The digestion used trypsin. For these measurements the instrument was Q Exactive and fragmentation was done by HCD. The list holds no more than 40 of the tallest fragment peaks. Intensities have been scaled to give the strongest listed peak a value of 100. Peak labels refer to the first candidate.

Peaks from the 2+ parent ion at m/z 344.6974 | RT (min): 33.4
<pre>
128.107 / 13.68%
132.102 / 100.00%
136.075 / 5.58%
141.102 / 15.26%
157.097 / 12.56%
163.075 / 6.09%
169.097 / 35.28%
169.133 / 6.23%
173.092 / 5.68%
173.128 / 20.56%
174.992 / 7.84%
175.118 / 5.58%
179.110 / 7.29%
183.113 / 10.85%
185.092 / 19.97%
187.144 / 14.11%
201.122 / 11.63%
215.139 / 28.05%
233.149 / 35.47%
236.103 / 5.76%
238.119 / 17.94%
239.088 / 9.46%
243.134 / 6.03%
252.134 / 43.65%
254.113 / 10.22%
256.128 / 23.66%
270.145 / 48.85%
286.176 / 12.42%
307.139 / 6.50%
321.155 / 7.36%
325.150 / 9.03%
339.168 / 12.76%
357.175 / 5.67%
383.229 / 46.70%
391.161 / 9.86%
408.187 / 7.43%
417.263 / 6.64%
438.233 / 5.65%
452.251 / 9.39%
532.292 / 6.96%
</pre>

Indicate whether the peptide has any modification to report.
No modification to report.

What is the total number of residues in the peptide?
Number of residues: 7.

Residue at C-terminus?
L/I (leucine or isoleucine).

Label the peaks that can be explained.
132.102 -> y1, 270.145 -> b3-H2O, 383.229 -> y4-H2O, 233.149 -> y2, 169.097 -> internal PA, 215.139 -> y2-H2O, 256.128 -> internal SPA, 173.128 -> a2, 185.092 -> internal SP, 238.119 -> internal SPA-H2O, 141.102 -> internal PA-CO, 157.097 -> internal SP-CO, 286.176 -> y3-H2O, 201.122 -> b2, 183.113 -> b2-H2O, 173.092 -> internal AT, 357.175 -> internal SPAT, 438.233 -> b5-H2O

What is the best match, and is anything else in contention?
LSSPATL
Match confidence: 85%
Alternatives: none found